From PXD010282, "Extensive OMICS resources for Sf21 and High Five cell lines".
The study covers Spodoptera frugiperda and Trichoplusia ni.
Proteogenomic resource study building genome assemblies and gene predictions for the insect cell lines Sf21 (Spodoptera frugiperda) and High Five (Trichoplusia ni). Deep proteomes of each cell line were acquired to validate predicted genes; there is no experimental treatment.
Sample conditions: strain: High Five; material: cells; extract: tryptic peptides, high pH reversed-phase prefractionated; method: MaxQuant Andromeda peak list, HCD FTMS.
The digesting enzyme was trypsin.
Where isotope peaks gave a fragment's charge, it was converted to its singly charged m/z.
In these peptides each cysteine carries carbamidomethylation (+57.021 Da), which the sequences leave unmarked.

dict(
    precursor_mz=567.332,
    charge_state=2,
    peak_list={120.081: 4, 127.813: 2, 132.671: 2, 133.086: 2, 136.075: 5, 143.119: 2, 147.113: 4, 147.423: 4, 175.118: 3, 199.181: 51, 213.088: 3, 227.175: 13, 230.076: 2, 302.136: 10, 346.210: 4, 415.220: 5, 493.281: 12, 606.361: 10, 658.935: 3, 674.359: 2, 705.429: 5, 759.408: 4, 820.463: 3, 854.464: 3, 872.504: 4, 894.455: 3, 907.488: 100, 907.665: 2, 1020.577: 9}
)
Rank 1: LISDVLFQAK 99%
Mods: none | Calculated monoisotopic mass: 1132.6492 Da | Intensity explained: 84% | Bonds covered: 8 of 9 | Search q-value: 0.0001 | Protein match: THAP domain-containing protein 4-like isoform X1 (LOC113495994, A0A7E5VR48) | Protein positions: 200-209 | Measured neutral mass: 1132.649 Da | Order not shown by the fragments: Q8-A9
Fragment ions:
m/z 907.488: y8
m/z 199.181: a2
m/z 227.175: b2
m/z 493.281: y4
m/z 302.136: internal SDV
m/z 606.361: y5
m/z 1020.577: y9
m/z 415.220: internal ISDV
m/z 705.429: y6
m/z 120.081: imm. F
m/z 346.210: y3
m/z 147.113: y1
m/z 820.463: y7